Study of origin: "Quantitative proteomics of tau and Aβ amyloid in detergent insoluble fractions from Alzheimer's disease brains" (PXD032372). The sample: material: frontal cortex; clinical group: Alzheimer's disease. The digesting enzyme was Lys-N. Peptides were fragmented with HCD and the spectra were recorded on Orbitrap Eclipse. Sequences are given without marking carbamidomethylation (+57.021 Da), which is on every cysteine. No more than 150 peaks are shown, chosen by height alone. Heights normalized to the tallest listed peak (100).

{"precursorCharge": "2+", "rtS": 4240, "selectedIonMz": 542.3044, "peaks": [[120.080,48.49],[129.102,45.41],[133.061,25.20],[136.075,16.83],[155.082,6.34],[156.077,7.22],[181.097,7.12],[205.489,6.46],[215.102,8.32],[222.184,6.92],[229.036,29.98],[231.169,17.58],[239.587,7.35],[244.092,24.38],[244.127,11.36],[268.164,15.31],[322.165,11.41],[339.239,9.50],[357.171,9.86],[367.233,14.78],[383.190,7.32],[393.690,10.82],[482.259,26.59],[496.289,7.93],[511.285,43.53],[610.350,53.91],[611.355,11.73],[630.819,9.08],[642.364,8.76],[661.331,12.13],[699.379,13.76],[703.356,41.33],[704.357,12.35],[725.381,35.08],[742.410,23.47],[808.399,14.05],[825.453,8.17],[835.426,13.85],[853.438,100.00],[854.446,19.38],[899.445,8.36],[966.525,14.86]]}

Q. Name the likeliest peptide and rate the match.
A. KDPGLVDQLV - secure, 99%

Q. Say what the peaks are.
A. 853.44 b8, 610.35 b6, 511.29 b5, 725.38 b7, 482.26 internal PGLVD, 854.45 b8 isotope, 231.17 y2, 268.16 internal PGL, 966.53 b9, 367.23 internal PGLV, 835.43 b8-H2O, 611.36 b6 isotope, 244.13 b2, 383.19 internal DPGL

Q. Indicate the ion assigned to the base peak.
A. That peak, m/z 853.438, is b8: the first 8 residues (KDPGLVDQ), charge 1+.

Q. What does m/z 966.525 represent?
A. The ion b9 gives the peak at m/z 966.525; it corresponds to the first 9 residues (KDPGLVDQL), charge 1+.

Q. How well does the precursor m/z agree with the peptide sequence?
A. Computed m/z 542.3059, giving -2.7 ppm error.